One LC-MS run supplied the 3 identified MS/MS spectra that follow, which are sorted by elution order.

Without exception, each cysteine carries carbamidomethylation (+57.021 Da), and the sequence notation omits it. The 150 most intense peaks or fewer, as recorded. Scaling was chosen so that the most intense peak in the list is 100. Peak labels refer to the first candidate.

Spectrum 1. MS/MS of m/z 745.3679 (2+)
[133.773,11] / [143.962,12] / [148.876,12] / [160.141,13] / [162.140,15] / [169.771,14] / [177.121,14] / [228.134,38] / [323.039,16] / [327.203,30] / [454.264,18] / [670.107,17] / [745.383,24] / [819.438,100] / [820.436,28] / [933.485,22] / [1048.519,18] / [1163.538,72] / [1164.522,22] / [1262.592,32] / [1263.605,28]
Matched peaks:
819.438  y8
933.485  y9
1048.519  y10
1163.538  y11
1262.592  y12
228.134  b2
327.203  b3
820.436  y8 isotope
1263.605  y12 isotope
Suggested sequence: INVDDNPASAQAFK
How sure: 0.90
Other contenders: none close

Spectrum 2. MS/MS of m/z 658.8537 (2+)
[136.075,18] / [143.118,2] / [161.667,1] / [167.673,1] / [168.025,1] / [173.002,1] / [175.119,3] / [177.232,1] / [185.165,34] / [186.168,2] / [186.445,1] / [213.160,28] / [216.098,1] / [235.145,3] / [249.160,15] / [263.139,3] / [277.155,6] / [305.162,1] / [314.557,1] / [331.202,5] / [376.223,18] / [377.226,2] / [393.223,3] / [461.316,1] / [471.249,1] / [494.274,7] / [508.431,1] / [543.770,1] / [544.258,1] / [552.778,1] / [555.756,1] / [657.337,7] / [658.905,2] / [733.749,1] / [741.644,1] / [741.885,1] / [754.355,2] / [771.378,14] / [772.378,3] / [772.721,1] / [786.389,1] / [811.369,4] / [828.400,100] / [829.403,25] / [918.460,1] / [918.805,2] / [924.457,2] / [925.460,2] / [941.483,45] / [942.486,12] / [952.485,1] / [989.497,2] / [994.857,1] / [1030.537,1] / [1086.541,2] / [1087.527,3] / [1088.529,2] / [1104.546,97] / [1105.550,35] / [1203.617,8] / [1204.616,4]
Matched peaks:
175.119  y1
393.223  y3
494.274  y4
771.378  y6
828.400  y7
941.483  y8
471.249  y8++
1104.546  y9
552.778  y9++
1203.617  y10
213.160  b2
376.223  b3
305.162  y2-NH3
754.355  y6-NH3
811.369  y7-NH3
924.457  y8-NH3
1086.541  y9-H2O
1087.527  y9-NH3
543.770  y9-H2O++
544.258  y9-NH3++
185.165  a2
235.145  internal VY-CO
249.160  internal YL-CO
263.139  internal VY
277.155  internal YL
136.075  immonium Y
186.168  a2 isotope
377.226  b3 isotope
772.378  y6 isotope
829.403  y7 isotope
925.460  y8-NH3 isotope
942.486  y8 isotope
1088.529  y9-NH3 isotope
1105.550  y9 isotope
1204.616  y10 isotope
Suggested sequence: IVYLGNYTAFR
How sure: 0.99
Other contenders: none close

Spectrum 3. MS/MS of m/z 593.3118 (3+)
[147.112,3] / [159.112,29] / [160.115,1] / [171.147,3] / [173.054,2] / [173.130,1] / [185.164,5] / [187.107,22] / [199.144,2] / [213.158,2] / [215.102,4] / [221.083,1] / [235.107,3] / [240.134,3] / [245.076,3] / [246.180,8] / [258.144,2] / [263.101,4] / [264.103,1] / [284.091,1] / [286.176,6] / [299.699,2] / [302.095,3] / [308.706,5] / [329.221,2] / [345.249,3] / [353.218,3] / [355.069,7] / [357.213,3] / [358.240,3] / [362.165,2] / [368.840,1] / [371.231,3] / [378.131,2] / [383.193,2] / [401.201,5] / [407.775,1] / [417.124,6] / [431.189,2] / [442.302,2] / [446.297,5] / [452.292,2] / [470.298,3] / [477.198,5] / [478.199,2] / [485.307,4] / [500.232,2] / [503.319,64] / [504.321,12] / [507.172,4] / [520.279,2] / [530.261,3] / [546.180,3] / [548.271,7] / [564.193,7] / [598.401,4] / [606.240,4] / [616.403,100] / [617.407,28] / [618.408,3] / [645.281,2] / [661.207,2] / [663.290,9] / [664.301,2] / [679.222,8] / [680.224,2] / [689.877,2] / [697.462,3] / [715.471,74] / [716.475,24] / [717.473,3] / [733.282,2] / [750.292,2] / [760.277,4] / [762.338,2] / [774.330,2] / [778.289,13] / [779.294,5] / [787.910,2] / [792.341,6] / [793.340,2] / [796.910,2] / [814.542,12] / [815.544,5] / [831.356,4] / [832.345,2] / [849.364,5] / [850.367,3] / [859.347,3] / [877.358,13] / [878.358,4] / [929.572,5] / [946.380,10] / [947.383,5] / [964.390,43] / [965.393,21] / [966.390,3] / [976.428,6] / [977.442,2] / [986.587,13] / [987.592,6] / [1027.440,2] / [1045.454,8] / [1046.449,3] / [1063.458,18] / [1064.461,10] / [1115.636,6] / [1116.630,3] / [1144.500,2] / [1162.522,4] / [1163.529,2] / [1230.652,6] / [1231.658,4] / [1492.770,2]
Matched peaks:
147.112  y1
246.180  y2
345.249  y3
173.130  y3++
446.297  y4
503.319  y5
616.403  y6
308.706  y6++
715.471  y7
358.240  y7++
814.542  y8
407.775  y8++
929.572  y9
986.587  y10
1115.636  y11
1230.652  y12
1492.770  y14
187.107  b2
286.176  b3
401.201  b4
548.271  b5
663.290  b6
792.341  b7
849.364  b8
964.390  b9
1063.458  b10
1162.522  b11
485.307  y5-H2O
598.401  y6-H2O
299.699  y6-H2O++
697.462  y7-H2O
787.910  y15-NH3++
383.193  b4-H2O
530.261  b5-H2O
645.281  b6-H2O
774.330  b7-H2O
831.356  b8-H2O
946.380  b9-H2O
1045.454  b10-H2O
1144.500  b11-H2O
159.112  a2
520.279  a5
171.147  internal VV-CO
173.054  internal GD
185.164  internal VI-CO
199.144  internal VV
213.158  internal VI
215.102  internal VD
235.107  internal DF-CO
240.134  internal GTV-H2O
245.076  internal DE
258.144  internal GTV
263.101  internal DF
357.213  internal GTVV
371.231  internal VIGT
378.131  internal DFD
417.124  internal DEGD
477.198  internal VDFD
507.172  internal DFDE
160.115  a2 isotope
264.103  internal DF isotope
478.199  internal VDFD isotope
504.321  y5 isotope
617.407  y6 isotope
618.408  y6 2nd isotope
716.475  y7 isotope
717.473  y7 2nd isotope
793.340  b7 isotope
815.544  y8 isotope
850.367  b8 isotope
947.383  b9-H2O isotope
965.393  b9 isotope
966.390  b9 2nd isotope
987.592  y10 isotope
1046.449  b10-H2O isotope
1064.461  b10 isotope
1116.630  y11 isotope
1163.529  b11 isotope
1231.658  y12 isotope
Suggested sequence: SVVDFDEGDVVIGTVVK
How sure: 0.99
Other contenders: none close

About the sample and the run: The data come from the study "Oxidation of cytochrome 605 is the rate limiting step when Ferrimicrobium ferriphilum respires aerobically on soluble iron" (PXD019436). Sample: Ferrimicrobium acidiphilum DSM 19497. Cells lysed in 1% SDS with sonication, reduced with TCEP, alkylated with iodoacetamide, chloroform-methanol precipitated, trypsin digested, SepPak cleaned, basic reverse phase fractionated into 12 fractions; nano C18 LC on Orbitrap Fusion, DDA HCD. Sample details: strain: DSM 19497; material: cells. Cleavage enzyme: trypsin. Run on Orbitrap Fusion, fragmented with HCD.